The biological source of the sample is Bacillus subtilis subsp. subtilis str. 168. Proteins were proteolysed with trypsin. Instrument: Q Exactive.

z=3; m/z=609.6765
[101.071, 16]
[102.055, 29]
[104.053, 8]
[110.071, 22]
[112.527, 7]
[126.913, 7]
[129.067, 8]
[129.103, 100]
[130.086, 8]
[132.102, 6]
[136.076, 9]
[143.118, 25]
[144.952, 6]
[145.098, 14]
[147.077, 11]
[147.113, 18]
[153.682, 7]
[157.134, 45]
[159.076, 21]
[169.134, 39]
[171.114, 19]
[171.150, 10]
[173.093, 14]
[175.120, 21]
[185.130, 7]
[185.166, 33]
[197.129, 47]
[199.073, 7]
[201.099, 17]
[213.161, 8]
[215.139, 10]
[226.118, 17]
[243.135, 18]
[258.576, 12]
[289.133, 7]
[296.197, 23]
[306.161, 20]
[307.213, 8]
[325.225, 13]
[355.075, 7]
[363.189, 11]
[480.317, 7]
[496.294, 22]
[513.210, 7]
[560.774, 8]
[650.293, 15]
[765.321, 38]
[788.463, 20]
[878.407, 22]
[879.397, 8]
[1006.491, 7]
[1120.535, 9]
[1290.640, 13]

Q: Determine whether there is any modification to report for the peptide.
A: Negative.

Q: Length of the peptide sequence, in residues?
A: A total of 16 residues.

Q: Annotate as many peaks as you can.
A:
m/z 175.120: y1 +R
m/z 306.161: y2 +M
m/z 650.293: y5 +NTE
m/z 765.321: y6 +D
m/z 878.407: y7 +L
m/z 1006.491: y8 +K
m/z 1120.535: y9 +N
m/z 560.774: y9^2
m/z 1290.640: y11 +AV
m/z 325.225: b3 +KPV
m/z 289.133: y2-NH3
m/z 307.213: b3-H2O
m/z 296.197: b6-NH3^2
m/z 480.317: PVVLA internal
m/z 102.055: imm E
m/z 104.053: imm M

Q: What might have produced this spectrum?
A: {"KPVVLAVNKLDNTEMR": "firm"}